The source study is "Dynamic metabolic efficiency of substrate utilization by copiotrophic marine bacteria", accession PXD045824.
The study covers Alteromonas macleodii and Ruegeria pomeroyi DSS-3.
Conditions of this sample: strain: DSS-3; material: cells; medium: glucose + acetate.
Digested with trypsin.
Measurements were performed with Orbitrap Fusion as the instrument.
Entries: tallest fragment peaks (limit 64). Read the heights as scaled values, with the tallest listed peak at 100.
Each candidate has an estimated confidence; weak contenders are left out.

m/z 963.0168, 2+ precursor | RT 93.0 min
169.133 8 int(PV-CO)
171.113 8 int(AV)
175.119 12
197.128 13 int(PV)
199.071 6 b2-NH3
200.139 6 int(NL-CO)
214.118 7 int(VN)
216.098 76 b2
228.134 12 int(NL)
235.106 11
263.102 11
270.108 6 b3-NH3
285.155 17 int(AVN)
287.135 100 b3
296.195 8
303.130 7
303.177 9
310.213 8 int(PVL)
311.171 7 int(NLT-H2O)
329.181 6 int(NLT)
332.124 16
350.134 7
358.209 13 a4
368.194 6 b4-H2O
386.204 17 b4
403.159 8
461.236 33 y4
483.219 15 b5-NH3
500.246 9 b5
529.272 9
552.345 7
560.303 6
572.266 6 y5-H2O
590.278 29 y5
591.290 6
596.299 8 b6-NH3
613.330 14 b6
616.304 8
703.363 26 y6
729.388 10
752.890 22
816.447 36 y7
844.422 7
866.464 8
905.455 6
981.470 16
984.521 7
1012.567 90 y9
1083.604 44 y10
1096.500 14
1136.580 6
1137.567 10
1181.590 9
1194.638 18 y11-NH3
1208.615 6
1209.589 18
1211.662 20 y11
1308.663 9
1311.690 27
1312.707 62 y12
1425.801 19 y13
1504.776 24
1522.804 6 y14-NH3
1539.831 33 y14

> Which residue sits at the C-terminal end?
Lysine [K].

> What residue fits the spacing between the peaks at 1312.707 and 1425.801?
The difference is 113.094, which corresponds to leucine or isoleucine (L/I), residue mass 113.084.

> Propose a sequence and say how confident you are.
SQAVNLTQAPVLLEGQEK
Certainty: high
Not ruled out: none close
Likely also present: DFSAPVVLDHDLSPEQR, charge 2, m/z 962.97; its peaks: 175.119 y1; 263.102 b2; 303.177 y2; 350.134 b3; 529.272 y4; 616.304 y5; 729.388 y6; 981.470 y8; 1096.500 y9; 1209.589 y10; 1504.776 y13